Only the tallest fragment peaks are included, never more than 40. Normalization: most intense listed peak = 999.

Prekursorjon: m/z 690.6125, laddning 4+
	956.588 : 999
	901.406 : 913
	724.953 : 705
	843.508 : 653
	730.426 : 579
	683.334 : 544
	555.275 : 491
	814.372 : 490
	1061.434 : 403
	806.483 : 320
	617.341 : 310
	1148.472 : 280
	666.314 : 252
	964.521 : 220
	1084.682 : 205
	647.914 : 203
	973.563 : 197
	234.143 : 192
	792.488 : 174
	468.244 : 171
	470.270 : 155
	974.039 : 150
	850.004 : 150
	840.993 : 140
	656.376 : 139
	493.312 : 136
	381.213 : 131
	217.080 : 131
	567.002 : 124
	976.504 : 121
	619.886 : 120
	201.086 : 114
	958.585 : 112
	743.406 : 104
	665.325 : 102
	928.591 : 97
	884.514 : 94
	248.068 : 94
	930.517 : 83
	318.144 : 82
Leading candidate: VRVDFIIIKPLPGYSC[+57.0215]SMQSSFSK - confident
Elemental formula: C125H199N31O35S2; Calculated mass: 2758.4186 Da; Intensity explained: 84%; Backbone bonds with an ion: 17 of 23; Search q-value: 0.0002; From protein: Glycerophosphocholine phosphodiesterase GPCPD1 (Gpcpd1, Q8C0L9); Species: Mus musculus; Neutral mass: 2758.421 Da; Residues whose order the peaks leave open: V1-D4, P10-L11, P12-G13, S23-K24
Annotation: 234.143 (y2), 248.068 (int(SC[+57.0215])), 318.144 (int(PGY)), 381.213 (y3), 468.244 (y4), 470.270 (b4), 555.275 (y5), 567.002 (b15^3+), 617.341 (b5), 647.914 (b11^2+), 665.325 (y6-H2O), 666.314 (y6-NH3), 683.334 (y6), 724.953 (b13^2+), 730.426 (b6), 806.483 (b14^2+), 814.372 (y7), 840.993 (b15-H2O^2+), 843.508 (b7), 850.004 (b15^2+), 901.406 (y8), 928.591 (a8), 956.588 (b8), 964.521 (b17-H2O^2+), 1061.434 (y9), 1084.682 (b9), 1148.472 (y10)

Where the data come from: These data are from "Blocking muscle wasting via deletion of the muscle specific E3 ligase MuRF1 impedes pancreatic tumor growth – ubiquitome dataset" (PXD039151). Derived from Mus musculus. Tibialis anterior muscles pooled per group (3-6 mice), proteins extracted and trypsin digested, diGly (K-ε-GG) peptides enriched with the PTMScan Ubiquitin Remnant Motif kit, LC-MS/MS on Orbitrap Fusion Lumos. Experimental condition: material: tibialis anterior muscle (pooled); extract: diGly (K-ε-GG) ubiquitin remnant peptide enrichment. The protease used was trypsin. Spectra were acquired by HCD fragmentation; the instrument was Orbitrap Fusion Lumos.